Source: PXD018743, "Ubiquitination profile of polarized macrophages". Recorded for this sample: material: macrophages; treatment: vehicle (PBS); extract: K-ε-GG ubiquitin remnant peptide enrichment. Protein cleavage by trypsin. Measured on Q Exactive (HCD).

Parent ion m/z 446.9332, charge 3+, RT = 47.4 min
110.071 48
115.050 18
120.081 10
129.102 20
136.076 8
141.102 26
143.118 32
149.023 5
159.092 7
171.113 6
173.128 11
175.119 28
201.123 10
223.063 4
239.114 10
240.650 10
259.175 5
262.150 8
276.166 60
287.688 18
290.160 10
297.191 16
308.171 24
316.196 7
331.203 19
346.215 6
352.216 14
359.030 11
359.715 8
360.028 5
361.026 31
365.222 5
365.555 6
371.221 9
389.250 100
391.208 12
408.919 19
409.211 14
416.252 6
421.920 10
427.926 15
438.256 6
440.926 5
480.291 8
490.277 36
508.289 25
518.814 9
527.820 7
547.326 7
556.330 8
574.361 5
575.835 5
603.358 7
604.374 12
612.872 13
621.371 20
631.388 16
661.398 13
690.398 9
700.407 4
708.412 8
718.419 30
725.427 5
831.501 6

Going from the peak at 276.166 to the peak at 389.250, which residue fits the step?
With a residue mass of 113.084, leucine or isoleucine (L/I) matches the gap of 113.084.

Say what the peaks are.
y1 +R = 175.119, y2 +T = 276.166, y3 +L = 389.250, y4 +K[GG] = 631.388, y4^2+ = 316.196, y5 +S = 718.419, y5^2+ = 359.715, y6 +L = 831.501, y6^2+ = 416.252, y10^3+ = 427.926, b2 +GL = 171.113, b3 +H = 308.171, b5 +TV = 508.289, b6 +L = 621.371, y5-H2O = 700.407, y9-H2O^2+ = 575.835, b3-H2O = 290.160, b4-H2O = 391.208, b5-H2O = 490.277, b6-H2O = 603.358, b7-H2O = 690.398, a2 = 143.118, a5 = 480.291, prec-H2O^3+ = 440.926, TV-CO internal = 173.128, TV internal = 201.123, HT internal = 239.114, immonium H = 110.071

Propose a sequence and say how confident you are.
GLHTVLSK[GG]LTR, 99%